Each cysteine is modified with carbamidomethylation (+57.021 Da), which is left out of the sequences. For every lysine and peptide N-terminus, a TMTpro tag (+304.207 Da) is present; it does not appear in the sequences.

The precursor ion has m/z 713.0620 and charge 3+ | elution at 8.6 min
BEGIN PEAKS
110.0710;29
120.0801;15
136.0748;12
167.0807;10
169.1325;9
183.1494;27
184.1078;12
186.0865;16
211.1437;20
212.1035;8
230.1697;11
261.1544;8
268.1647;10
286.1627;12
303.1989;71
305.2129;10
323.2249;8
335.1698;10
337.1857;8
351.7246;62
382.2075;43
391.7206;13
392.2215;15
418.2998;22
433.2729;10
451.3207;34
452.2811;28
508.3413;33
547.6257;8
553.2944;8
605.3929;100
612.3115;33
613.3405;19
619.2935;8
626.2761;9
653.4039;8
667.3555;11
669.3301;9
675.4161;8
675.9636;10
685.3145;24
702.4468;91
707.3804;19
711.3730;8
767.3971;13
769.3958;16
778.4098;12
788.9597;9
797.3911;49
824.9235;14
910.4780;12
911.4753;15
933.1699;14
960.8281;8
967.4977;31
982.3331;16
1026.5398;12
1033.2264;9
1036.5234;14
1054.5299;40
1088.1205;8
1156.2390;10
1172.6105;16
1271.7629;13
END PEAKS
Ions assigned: y1 +K at 451.3207; y2 +G at 508.3413; y3 +P at 605.3929; y3²⁺ at 303.1989; y4 +P at 702.4468; y4²⁺ at 351.7246; b1 +F at 452.2811; b2 +C at 612.3115; b3 +G at 669.3301; b4 +Q at 797.3911; b5 +L at 910.4780; b6 +G at 967.4977; b7 +S at 1054.5299; b7-H2O at 1036.5234; a4 at 769.3958; a7 at 1026.5398; prec-NH3³⁺ at 707.3804; int(PL-CO) at 183.1494; int(NP-CO) at 184.1078; int(GQ) at 186.0865; int(PL) at 211.1437; int(NP) at 212.1035; int(PLG) at 268.1647; int(PLGN) at 382.2075; Imm-F at 120.0801; tag ion at 305.2129
Best hit: FCGQLGSPLGNPPGK
Confidence in the match: confident
Not ruled out: none
Mods: only the fixed ones
Elemental formula: C83[13C]14H155N21[15N]4O26S
Precursor mass error: -0.2 ppm
Explained intensity: 64%
Backbone bonds with an ion: 11 of 14
Protein's organism: Homo sapiens
Order not fixed by the main ion series: P8-N11

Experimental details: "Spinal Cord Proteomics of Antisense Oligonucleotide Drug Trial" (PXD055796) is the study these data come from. Sample source (organism): Homo sapiens. Conditions of this sample: run type: fraction series; material: spinal cord tissue; extract: high-pH reversed-phase peptide fraction; fraction: 24. Peptides were generated by digestion with trypsin. MS instrument: Orbitrap Astral | fragmentation: HCD.